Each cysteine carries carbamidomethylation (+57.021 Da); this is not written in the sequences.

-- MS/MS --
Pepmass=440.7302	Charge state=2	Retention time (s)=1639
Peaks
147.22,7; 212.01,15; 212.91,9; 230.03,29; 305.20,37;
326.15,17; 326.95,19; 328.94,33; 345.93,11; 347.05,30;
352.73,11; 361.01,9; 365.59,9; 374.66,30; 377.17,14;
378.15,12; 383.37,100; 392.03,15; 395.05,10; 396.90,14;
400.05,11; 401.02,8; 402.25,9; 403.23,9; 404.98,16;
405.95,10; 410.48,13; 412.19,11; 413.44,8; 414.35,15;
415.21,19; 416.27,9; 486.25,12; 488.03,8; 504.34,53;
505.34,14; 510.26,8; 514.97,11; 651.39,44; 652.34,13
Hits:
  DNFAKGTK, 99%
Mods: none
Precursor mass error: +0.9 ppm
Bond coverage: 5 of 7
From protein: Phosphoglycerate kinase (pgk1, O60101)
Location: 343-350
Species: Schizosaccharomyces pombe
Peptide ends: one end was not made by the enzyme
Residues the ladder does not order: A4-K5, G6-T7
Assignments: 147.22 is y1, 212.01 is b2-18, 230.03 is b2, 305.20 is y3, 377.17 is b3, 383.37 is y7^2, 504.34 is y5, 505.34 is y5 isotope, 651.39 is y6, 652.34 is y6 isotope

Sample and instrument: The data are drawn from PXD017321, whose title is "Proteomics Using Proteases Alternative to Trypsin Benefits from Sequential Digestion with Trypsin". Species: Schizosaccharomyces pombe OY26. Recorded with CID fragmentation (instrument: LTQ Orbitrap Elite). Expect fragment mass errors of up to 0.5 m/z.